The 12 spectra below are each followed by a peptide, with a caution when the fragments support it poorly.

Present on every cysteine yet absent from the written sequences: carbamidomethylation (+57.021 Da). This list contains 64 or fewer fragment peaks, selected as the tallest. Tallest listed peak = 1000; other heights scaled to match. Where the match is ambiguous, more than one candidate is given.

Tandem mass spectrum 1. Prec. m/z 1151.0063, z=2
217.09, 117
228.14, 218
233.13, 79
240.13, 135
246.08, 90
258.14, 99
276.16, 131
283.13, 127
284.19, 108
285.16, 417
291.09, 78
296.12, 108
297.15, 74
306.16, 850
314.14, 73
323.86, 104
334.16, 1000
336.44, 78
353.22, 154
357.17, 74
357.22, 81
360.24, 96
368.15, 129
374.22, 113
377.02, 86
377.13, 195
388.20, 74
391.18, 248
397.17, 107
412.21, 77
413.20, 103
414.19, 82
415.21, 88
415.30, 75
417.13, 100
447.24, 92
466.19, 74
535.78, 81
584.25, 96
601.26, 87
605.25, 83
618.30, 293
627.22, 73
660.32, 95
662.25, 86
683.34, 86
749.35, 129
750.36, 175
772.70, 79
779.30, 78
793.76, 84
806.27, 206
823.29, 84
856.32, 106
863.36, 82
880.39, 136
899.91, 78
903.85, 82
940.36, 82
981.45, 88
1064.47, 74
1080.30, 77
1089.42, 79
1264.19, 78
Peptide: FWLNGLEDDETTMMNIDEK
Estimated confidence: 90%
Modified residues: none | Elemental formula: C99H149N23O36S2 | Backbone bonds with an ion: 8 of 18 | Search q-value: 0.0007
Assigned peaks: 276.16 is y2; 285.16 is internal-LNG; 306.16 is a2; 334.16 is b2; 377.13 is internal-MMN; 391.18 is y3; 447.24 is b3; 618.30 is b5; 749.35 is y6; 863.36 is y7-17; 880.39 is y7; 981.45 is y8; 1064.47 is y9-18

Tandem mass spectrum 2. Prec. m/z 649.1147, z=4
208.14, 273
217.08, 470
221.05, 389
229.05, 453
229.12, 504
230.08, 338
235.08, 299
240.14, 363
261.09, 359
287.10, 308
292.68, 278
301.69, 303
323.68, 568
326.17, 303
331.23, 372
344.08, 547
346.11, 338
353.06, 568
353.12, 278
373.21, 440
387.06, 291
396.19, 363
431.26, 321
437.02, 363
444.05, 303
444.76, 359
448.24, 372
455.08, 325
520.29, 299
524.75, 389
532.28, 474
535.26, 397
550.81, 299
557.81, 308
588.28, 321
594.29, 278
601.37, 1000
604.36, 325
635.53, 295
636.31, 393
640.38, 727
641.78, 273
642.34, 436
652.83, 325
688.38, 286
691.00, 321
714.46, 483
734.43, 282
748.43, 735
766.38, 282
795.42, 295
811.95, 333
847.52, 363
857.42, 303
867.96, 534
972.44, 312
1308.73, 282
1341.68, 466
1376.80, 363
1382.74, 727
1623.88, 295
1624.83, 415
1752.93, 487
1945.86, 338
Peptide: KIEGDVIQLRNDLQEQLPFIPK
Estimated confidence: 60%
Assigned peaks: 601.37 is y5; 642.34 is b6; 714.46 is y6; 811.95 is b14(2+); 867.96 is b15-17(2+)

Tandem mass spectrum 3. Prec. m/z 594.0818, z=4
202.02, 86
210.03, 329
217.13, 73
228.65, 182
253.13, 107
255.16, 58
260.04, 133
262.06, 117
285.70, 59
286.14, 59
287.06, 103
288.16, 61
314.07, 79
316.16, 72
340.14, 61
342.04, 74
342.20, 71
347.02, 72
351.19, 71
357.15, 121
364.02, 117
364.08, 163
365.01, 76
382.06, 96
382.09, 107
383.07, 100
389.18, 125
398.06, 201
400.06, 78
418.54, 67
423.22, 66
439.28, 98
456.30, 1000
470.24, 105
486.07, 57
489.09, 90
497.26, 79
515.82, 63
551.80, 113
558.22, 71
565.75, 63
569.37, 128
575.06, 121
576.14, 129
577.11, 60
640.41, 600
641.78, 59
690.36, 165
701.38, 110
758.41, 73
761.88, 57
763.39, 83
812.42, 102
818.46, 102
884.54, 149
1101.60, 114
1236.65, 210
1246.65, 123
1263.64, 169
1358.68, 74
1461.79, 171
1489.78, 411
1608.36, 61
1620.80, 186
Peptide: (-17.03)-QKPPKDVPEVYPQMLALPIAR
Estimated confidence: 90%
Modified residues: cyclisation to pyroglutamate on the N-terminus | Elemental formula: C110H177N27O29S | Backbone bonds with an ion: 6 of 20 | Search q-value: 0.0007
Assigned peaks: 228.65 is y4(2+); 389.18 is internal-YPQ; 456.30 is y4; 470.24 is internal-PQML; 497.26 is b13(3+); 569.37 is y5; 640.41 is y6; 758.41 is b7-18; 884.54 is y8; 1101.60 is b10; 1246.65 is b11-18; 1461.79 is a13; 1489.78 is b13; 1620.80 is b14

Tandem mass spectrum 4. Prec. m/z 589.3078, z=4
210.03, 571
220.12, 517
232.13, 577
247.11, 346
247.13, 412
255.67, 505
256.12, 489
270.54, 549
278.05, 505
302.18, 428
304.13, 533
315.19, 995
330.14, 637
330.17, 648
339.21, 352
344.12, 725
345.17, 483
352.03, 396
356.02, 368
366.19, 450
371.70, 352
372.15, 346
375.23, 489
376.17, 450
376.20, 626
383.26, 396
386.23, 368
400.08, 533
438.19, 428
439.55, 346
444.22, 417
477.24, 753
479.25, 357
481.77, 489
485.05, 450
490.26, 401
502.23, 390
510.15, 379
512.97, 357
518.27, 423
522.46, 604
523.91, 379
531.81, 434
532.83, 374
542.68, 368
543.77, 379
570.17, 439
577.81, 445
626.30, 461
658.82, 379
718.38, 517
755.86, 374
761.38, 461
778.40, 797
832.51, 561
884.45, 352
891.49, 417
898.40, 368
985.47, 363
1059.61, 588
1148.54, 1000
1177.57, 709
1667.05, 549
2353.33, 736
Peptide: IM(+15.99)DHIYPVYTTILSTLTNSR
Estimated confidence: 85%
Modified residues: oxidation on M2 | Elemental formula: C105H168N26O33S | Backbone bonds with an ion: 7 of 19 | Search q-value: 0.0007
Assigned peaks: 376.20 is y3; 477.24 is y4; 626.30 is b5; 761.38 is y7-17; 778.40 is y7; 891.49 is y8; 985.47 is b8; 1148.54 is b9

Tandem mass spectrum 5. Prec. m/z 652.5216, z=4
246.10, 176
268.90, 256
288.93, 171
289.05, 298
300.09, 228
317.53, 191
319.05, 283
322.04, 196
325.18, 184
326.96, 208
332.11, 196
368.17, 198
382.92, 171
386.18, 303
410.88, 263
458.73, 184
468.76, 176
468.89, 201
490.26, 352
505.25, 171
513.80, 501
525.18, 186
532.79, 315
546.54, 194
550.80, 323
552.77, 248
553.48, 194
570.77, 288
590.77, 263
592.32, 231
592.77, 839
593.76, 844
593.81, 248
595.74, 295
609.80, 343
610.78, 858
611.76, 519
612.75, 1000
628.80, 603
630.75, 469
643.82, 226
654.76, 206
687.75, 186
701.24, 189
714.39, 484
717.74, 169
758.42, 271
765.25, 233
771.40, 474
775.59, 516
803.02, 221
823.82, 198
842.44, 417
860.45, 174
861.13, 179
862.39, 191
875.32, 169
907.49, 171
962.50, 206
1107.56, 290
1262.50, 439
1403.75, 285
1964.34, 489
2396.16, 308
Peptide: SDENGDDNDSKNDETEAGPQLGGDK
Estimated confidence: 60%
Assigned peaks: 332.11 is b3; 592.77 is y12-17(2+); 714.39 is y7; 771.40 is y8; 842.44 is y9

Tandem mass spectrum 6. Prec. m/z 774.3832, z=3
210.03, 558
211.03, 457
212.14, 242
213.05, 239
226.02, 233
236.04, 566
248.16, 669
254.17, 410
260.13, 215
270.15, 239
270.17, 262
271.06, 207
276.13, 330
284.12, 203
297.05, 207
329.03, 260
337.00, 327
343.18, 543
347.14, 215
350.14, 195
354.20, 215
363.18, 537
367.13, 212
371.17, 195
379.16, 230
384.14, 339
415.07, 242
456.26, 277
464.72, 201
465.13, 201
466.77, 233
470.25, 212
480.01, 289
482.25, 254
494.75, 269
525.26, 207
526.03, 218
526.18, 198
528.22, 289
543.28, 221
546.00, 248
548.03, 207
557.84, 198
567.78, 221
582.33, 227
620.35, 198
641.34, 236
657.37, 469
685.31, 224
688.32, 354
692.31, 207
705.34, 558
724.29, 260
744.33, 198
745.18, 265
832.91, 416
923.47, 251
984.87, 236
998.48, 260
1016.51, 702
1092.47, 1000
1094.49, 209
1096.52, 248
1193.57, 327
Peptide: LTLGNGTPDFIVDCIDNIDTK
Estimated confidence: 90%
Modified residues: only the fixed ones | Elemental formula: C100H161N25O36S | Backbone bonds with an ion: 5 of 20 | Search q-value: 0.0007
Assigned peaks: 248.16 is y2; 363.18 is y3; 657.37 is b7; 688.32 is y6-17; 705.34 is y6; 832.91 is y14(2+); 998.48 is b10-18; 1016.51 is b10

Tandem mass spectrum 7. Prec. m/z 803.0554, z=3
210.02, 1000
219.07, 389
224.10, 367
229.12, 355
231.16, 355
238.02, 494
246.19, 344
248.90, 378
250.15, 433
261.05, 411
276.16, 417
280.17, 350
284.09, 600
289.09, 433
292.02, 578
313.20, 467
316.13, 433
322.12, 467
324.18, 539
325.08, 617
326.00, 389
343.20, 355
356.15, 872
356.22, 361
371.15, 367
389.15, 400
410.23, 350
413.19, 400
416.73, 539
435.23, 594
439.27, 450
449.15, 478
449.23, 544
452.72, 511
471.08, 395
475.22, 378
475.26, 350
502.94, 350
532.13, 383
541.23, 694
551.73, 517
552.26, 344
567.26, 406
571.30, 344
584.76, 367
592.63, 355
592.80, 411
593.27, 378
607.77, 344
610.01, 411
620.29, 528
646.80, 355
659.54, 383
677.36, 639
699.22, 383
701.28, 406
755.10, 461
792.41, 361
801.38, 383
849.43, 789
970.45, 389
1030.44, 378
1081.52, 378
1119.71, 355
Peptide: GDDSSHSTALLELMTTAIEPYR
Estimated confidence: 60%
Assigned peaks: 435.23 is y3; 677.36 is y5; 849.43 is y7; 1081.52 is y9

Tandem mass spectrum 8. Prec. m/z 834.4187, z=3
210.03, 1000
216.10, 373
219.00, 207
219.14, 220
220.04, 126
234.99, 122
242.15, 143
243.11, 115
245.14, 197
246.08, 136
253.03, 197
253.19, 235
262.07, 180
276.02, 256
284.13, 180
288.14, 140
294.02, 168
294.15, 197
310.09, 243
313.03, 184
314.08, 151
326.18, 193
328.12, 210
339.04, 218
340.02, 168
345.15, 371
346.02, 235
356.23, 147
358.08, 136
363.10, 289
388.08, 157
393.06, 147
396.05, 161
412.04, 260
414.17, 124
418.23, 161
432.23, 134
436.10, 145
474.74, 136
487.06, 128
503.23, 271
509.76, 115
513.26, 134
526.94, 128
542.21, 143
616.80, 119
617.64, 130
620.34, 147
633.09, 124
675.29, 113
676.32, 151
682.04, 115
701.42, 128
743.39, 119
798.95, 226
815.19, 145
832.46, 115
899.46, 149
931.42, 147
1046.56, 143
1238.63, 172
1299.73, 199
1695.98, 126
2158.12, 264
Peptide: SQEWDCVPISALREENIDVLK
Estimated confidence: 90%
Modified residues: only the fixed ones | Elemental formula: C108H173N29O37S | Backbone bonds with an ion: 6 of 20 | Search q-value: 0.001
Assigned peaks: 216.10 is b2; 328.12 is b3-17; 345.15 is b3; 701.42 is y6; 798.95 is y14(2+); 1299.73 is y11; 1695.98 is y15

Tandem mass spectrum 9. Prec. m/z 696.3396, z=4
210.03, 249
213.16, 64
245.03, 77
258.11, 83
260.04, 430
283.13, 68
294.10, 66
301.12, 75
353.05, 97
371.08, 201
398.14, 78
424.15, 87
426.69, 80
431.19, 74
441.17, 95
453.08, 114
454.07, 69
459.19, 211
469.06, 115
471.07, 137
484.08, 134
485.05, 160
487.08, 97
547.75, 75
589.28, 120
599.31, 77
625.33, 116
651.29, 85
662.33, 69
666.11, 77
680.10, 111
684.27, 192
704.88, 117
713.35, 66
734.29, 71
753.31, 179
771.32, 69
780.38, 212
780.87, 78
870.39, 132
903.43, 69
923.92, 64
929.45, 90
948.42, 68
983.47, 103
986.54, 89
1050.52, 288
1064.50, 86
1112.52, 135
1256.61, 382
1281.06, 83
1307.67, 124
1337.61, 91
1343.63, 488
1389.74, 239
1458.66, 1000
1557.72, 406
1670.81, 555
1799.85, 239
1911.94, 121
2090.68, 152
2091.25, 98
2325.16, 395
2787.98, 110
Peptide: ANDSAPQSVLELVDSPVMSESHTVNR
Estimated confidence: 90%
Modified residues: none | Elemental formula: C115H188N34O44S | Backbone bonds with an ion: 11 of 25 | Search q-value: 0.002
Assigned peaks: 301.12 is b3; 431.19 is a5; 441.17 is b5-18; 459.19 is b5; 753.31 is b8-18; 771.32 is b8; 870.39 is b9; 929.45 is y8; 983.47 is b10; 1112.52 is b11; 1256.61 is y11; 1343.63 is y12; 1458.66 is y13; 1557.72 is y14; 1670.81 is y15; 1799.85 is y16

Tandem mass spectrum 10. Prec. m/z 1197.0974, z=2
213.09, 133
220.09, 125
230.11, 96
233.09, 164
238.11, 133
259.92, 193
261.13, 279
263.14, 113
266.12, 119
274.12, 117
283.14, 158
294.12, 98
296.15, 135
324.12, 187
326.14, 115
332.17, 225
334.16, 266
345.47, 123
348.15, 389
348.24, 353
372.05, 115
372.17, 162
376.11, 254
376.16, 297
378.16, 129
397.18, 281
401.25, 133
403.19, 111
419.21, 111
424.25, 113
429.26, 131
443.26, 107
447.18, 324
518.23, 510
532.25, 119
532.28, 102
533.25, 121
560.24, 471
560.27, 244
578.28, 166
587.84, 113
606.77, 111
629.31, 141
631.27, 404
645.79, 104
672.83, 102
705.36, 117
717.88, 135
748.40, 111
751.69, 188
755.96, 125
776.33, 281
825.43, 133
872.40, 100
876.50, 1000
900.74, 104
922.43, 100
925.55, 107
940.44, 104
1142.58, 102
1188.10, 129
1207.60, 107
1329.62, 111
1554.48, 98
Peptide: (+42.01)-AAPDYALTDLIESDPRFESLK
Estimated confidence: 90%
Modified residues: acetylation on the N-terminus | Elemental formula: C107H165N25O37 | Backbone bonds with an ion: 6 of 20 | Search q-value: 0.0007
Assigned peaks: 397.18 is b4; 532.25 is a5; 560.24 is b5; 631.27 is b6; 825.43 is y14(2+); 876.50 is y7; 1188.10 is prec-18(2+); 1207.60 is y10

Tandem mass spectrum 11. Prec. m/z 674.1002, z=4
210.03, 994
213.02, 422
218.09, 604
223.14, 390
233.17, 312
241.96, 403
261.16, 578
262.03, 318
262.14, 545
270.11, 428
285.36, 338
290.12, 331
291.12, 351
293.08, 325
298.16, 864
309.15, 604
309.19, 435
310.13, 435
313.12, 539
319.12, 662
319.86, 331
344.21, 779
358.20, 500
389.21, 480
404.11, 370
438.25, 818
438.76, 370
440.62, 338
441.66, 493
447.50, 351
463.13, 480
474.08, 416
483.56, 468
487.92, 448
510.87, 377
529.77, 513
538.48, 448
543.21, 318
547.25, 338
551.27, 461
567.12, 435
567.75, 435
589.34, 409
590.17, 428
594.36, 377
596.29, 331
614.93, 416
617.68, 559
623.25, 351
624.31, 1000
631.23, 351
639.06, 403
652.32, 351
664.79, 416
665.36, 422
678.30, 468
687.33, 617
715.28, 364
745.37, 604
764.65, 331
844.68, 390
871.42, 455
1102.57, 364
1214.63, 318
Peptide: IFNEGTHFIFPWLDTPIIYDVR
Estimated confidence: 90%
Modified residues: none | Elemental formula: C131H185N29O33 | Backbone bonds with an ion: 6 of 21 | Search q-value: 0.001
Assigned peaks: 261.16 is b2; 389.21 is y3; 438.25 is y7(2+); 652.32 is b11(2+); 665.36 is y5; 745.37 is b12(2+)

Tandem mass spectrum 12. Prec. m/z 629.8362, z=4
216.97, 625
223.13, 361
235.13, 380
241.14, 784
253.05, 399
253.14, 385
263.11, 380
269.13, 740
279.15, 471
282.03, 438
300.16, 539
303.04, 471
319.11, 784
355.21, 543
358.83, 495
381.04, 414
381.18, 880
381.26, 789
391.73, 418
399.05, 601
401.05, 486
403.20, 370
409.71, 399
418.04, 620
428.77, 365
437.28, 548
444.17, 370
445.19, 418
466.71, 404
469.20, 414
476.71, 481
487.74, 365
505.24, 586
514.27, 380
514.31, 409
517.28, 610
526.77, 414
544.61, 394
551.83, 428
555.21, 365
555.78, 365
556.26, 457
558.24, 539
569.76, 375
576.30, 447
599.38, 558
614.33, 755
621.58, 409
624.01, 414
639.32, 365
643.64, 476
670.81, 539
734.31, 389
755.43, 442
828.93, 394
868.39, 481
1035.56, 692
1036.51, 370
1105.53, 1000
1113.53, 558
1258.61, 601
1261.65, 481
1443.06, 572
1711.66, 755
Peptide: NKGLTYNDTMLYYLNLPQKVK
Estimated confidence: 60%
Assigned peaks: 551.83 is y9(2+); 569.76 is b10(2+); 599.38 is y5; 755.43 is y12(2+)

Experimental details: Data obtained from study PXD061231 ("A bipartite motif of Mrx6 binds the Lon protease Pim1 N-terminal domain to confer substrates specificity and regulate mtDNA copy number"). This sample is of Saccharomyces cerevisiae origin. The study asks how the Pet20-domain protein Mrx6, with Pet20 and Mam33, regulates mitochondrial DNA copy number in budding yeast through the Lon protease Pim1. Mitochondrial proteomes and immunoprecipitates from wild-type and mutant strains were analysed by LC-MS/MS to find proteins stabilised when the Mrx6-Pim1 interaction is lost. Protein digestion was performed with trypsin. Mass spectrometer: impact II. Fragments with a clear isotope pattern were recalculated as singly charged ions.